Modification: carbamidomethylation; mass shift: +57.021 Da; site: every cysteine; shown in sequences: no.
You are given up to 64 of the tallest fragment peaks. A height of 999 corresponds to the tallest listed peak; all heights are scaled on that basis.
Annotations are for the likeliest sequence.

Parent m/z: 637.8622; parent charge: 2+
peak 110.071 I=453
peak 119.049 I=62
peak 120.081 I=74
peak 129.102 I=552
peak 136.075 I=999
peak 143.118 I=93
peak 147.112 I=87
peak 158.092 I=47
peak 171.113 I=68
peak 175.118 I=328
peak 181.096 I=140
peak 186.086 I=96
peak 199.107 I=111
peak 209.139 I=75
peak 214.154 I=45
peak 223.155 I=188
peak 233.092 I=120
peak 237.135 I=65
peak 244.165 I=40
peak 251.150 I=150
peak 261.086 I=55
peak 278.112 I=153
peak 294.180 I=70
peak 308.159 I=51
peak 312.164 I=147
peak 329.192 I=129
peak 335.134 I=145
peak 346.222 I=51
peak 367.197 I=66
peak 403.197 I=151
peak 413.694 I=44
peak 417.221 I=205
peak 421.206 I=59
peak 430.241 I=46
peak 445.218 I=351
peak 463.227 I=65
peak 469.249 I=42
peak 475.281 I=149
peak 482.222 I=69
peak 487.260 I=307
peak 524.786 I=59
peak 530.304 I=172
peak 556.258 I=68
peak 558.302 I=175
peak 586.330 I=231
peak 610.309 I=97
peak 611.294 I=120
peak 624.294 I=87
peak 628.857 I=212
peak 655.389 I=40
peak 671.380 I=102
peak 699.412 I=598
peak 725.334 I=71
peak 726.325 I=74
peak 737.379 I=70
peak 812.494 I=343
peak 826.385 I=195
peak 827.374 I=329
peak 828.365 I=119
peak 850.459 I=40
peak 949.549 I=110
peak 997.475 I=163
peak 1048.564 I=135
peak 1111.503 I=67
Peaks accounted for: immonium H = 110.071, y1-NH3 = 158.092, y1 = 175.118, a2 = 199.107, internal VH-CO = 209.139, internal HI-CO = 223.155, internal VH = 237.135, internal HI = 251.150, b3-H2O = 308.159, y3-NH3 = 312.164, y3 = 329.192, y4 = 430.241, b4-H2O = 445.218, b4 = 463.227, y5-H2O = 469.249, y9 2+ = 475.281, y5 = 487.260, b5-H2O = 558.302, y6 = 586.330, prec-H2O 2+ = 628.857, b6-H2O = 671.380, y7 = 699.412, y8 = 812.494, y9 = 949.549
Peptide call: EPVHILVGTPGR - 0.99
Precursor mass error: -3.5 ppm
Explained intensity: 46%
Bonds covered: 8 of 11
Protein: ATP-dependent RNA helicase DHH1 (DASC09_008860, A0AAV5QFQ7)
Residues: 147-158
Measured neutral mass: 1273.710 Da
Order not fixed by the main ion series: E1-V3, P10-G11

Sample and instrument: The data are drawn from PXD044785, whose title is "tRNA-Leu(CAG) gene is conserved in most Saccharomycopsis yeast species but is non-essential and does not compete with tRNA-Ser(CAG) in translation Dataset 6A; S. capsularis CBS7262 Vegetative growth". The sample was obtained from Saccharomycopsis capsularis. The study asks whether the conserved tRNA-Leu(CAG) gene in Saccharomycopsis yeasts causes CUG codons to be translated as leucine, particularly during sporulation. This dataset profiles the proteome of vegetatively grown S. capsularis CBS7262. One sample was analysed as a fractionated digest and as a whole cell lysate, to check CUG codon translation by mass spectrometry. Experimental condition: strain: CBS7262; material: cells; time: vegetative growth, 3 days; medium: YPD agar. Enzymatic digestion was performed using trypsin. MS instrument: Q Exactive | fragmentation: HCD.